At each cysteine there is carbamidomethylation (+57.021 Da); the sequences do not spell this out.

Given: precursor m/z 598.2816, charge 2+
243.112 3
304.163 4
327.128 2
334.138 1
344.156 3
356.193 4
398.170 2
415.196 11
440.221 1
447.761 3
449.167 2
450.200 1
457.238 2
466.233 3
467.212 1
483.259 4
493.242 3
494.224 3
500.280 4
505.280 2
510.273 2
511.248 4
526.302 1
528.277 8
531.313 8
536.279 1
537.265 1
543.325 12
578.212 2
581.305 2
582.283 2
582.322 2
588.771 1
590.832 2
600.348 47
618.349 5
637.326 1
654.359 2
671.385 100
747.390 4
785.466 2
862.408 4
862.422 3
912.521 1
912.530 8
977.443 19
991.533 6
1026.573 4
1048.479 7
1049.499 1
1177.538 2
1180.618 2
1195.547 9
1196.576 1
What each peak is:
y5	531.313
y6	618.349
y7	747.390
y8	862.422
y9	977.443
y10	1048.479
b3	334.138
b4	449.167
b5	578.212
p	1195.547
Peptide call: FADDESPISSK
Certainty: 99%
Modified residues: none
Elemental formula: C51H78N12O21
Theoretical neutral mass: 1194.5404 Da
Matched intensity: 18%

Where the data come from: Proteins were proteolysed with trypsin. Which instrument? timsTOF HT.